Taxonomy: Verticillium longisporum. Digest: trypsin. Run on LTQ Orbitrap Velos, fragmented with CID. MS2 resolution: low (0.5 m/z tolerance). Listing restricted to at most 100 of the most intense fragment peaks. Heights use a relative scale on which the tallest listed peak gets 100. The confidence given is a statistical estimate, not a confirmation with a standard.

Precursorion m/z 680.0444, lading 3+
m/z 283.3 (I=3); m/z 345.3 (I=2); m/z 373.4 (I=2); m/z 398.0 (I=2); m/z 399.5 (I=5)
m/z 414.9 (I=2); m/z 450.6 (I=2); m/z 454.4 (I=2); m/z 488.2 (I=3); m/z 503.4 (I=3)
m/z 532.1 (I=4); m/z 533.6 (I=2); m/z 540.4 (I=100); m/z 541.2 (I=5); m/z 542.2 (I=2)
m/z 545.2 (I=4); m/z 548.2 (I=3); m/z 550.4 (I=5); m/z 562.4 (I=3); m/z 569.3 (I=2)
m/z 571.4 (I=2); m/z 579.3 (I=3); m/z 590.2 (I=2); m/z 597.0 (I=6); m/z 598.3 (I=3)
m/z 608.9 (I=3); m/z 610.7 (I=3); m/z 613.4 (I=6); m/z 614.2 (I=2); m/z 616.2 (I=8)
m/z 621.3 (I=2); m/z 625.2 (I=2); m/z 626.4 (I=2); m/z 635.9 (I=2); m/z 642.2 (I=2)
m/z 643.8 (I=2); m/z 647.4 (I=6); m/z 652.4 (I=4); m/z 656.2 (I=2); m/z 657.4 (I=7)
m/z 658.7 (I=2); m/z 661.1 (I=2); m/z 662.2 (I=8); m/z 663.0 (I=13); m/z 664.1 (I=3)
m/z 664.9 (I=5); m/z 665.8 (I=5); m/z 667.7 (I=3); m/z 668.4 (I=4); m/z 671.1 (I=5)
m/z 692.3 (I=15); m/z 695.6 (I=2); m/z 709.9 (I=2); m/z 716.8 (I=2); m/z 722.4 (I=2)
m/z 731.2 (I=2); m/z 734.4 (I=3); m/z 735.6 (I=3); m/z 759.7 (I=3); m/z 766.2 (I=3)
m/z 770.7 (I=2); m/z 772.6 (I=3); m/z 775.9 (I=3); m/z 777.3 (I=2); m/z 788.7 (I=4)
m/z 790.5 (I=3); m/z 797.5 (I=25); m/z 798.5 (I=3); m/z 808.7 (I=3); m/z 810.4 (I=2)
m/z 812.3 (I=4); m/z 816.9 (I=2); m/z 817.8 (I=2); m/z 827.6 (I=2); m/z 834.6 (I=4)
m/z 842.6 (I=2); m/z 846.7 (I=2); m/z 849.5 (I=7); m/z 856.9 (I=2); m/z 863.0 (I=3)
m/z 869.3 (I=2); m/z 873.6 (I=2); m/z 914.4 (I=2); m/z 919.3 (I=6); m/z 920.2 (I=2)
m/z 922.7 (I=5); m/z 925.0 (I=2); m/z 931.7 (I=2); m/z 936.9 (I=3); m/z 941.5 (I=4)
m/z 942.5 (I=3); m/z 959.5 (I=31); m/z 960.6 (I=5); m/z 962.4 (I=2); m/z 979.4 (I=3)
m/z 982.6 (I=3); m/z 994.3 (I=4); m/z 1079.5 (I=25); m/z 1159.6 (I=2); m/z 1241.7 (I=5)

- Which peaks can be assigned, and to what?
  m/z 345.3: y3
m/z 797.5: y7
m/z 982.6: y9
m/z 1079.5: y10
m/z 540.4: y10(2+)
m/z 597.0: y11(2+)
m/z 775.9: y15(2+)
m/z 849.5: y16(2+)
m/z 488.2: b4
m/z 545.2: b5
m/z 692.3: b6
m/z 959.5: b9
m/z 1241.7: b12
m/z 941.5: b9-18
m/z 798.5: y7 13C
m/z 960.6: b9 13C

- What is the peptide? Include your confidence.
  LNIFGFPGIPGQPQNLGLR [0.99]

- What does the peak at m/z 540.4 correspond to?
  m/z 540.4 is due to y10(2+), that is, the last 10 residues (PGQPQNLGLR), charge 2+.